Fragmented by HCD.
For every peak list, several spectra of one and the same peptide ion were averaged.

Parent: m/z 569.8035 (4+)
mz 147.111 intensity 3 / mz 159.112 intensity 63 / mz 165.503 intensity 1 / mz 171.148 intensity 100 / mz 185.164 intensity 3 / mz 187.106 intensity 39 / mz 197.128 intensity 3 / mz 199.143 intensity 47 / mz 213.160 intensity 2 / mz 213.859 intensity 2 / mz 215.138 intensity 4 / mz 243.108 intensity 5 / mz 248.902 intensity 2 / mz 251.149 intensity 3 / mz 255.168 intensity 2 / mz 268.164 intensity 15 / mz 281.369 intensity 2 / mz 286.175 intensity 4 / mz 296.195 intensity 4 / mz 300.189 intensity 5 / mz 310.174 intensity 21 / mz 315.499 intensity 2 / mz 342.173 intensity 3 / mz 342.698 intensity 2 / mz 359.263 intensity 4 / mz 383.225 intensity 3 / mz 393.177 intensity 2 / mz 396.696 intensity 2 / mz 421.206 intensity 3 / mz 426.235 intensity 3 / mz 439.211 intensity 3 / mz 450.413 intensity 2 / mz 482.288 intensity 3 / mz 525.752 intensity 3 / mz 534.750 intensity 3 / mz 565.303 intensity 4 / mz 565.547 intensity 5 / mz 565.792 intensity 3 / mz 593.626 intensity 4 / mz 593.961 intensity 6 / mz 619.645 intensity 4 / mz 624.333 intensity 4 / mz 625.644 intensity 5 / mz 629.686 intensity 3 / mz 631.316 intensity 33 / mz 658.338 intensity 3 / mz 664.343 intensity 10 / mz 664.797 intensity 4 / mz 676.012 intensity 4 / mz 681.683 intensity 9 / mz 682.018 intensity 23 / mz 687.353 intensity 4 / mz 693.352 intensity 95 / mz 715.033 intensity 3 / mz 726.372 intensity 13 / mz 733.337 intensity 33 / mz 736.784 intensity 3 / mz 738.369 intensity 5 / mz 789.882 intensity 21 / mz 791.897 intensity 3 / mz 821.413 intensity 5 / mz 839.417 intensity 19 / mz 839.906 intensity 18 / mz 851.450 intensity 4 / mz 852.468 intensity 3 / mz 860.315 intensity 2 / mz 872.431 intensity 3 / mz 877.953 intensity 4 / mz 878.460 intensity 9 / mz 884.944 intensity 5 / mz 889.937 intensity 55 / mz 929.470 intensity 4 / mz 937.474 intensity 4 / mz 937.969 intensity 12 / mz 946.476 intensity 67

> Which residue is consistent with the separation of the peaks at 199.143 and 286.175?
The residue matching the gap of 87.032 is serine (S), residue mass 87.032.

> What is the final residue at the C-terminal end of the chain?
Lysine (K)

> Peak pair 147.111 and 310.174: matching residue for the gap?
A difference of 163.063 is observed; it matches tyrosine (Y), residue mass 163.063.

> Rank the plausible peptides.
{"VVSVLTVLH[+15.9949]QDW[+15.9949]LNGK[+15.9949]EYK": "99%"}

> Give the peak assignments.
- y1, 147.111
- internal-VS-28, 159.112
- a2, 171.148
- internal-VL-28, 185.164
- internal-VS, 187.106
- internal-LT-18, 197.128
- b2, 199.143
- internal-VL, 213.160
- internal-LT, 215.138
- b3-18, 268.164
- b3, 286.175
- internal-SVL, 300.189
- y2, 310.174
- y3-18, 421.206
- y3, 439.211
- prec-18^4+, 565.303
- prec-17^4+, 565.547
- prec-17^4+ 13C, 565.792
- y14^3+, 593.626
- y14^3+ 13C, 593.961
- y15^3+, 631.316
- y16^3+, 664.343
- y17^3+, 693.352
- y18^3+, 726.372
- y11^2+, 733.337
- y12^2+, 789.882
- y13^2+, 839.417
- y13^2+ 13C, 839.906
- y14^2+, 889.937
- y15-18^2+, 937.474
- y15-17^2+, 937.969
- y15^2+, 946.476

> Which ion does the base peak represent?
The peak at m/z 171.148 belongs to a2, i.e. the first 2 residues (VV), charge 1+, minus CO.

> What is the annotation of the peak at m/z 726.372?
The signal at m/z 726.372 corresponds to y18^3+, namely the last 18 residues (VSVLTVLHQDWLNGKEYK), charge 3+.